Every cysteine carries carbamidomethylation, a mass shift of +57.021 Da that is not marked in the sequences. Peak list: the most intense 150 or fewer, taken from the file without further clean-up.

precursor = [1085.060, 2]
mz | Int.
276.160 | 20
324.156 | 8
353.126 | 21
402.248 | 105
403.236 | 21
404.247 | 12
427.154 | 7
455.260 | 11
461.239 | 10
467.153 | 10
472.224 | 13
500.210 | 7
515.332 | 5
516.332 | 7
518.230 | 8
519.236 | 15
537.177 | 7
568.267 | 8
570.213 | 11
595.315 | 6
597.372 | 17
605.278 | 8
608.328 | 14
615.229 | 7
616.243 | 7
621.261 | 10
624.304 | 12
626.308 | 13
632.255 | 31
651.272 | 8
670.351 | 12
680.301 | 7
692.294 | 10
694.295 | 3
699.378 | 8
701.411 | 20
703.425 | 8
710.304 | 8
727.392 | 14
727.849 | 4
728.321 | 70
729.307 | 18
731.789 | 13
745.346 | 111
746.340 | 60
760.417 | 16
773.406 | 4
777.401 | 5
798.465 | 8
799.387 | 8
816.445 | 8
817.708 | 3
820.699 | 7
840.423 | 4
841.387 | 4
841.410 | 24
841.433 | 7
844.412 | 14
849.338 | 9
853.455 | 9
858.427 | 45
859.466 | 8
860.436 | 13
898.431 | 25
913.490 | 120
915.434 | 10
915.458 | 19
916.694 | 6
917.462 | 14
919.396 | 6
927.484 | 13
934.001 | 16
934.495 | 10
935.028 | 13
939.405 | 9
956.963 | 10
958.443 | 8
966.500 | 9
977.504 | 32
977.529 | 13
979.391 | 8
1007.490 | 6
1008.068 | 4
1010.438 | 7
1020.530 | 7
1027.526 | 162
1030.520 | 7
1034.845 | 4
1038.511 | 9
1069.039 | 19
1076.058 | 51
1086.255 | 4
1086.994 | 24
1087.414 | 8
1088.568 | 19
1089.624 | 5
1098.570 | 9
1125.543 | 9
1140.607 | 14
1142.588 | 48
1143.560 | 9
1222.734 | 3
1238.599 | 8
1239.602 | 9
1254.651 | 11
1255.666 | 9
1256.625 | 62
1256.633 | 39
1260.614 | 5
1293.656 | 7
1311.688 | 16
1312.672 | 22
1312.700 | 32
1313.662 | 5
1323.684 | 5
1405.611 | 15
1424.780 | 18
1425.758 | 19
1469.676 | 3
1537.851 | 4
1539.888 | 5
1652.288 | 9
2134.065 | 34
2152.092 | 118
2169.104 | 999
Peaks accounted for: y4 = 402.248 | y5 = 515.332 | y6 = 701.411 | y7 = 816.445 | y8 = 913.490 | y9 = 1027.526 | y10 = 1140.607 | y11 = 1254.651 | y12 = 1311.688 | y13 = 1424.780 | y14 = 1537.851 | y17^2+ = 934.001 | y18^2+ = 977.504 | b5 = 518.230 | b6 = 632.255 | b7 = 745.346 | b8 = 858.427 | b9 = 915.458 | b11 = 1142.588 | b12 = 1256.625 | y12-H2O = 1293.656 | y14-H2O^2+ = 760.417 | b5-H2O = 500.210 | b6-NH3 = 615.229 | b7-NH3 = 728.321 | b8-H2O = 840.423 | b8-NH3 = 841.410 | b9-NH3 = 898.431 | b11-NH3 = 1125.543 | b12-H2O = 1238.599 | b12-NH3 = 1239.602 | precursor-H2O^2+ = 1076.058 | precursor = 2169.104 | NNII internal = 455.260 | y17^2+ isotope = 934.495
Match: NTSTNNIIGNINPDWIGGIR (0.99)
PTMs: none | Monoisotopic mass: 2168.0974 Da | Intensity explained: 65% | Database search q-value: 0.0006 | Protein's organism: Flavobacterium johnsoniae | Peptide ends: one end was not made by the enzyme | Residues the ladder does not order: N1-T2, T4-N5, G17-R20

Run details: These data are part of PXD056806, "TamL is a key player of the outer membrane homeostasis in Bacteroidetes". Derived from Flavobacterium johnsoniae. The sample: medium: CYE medium. Digestion enzyme: trypsin. Instrument for these spectra: timsTOF Pro.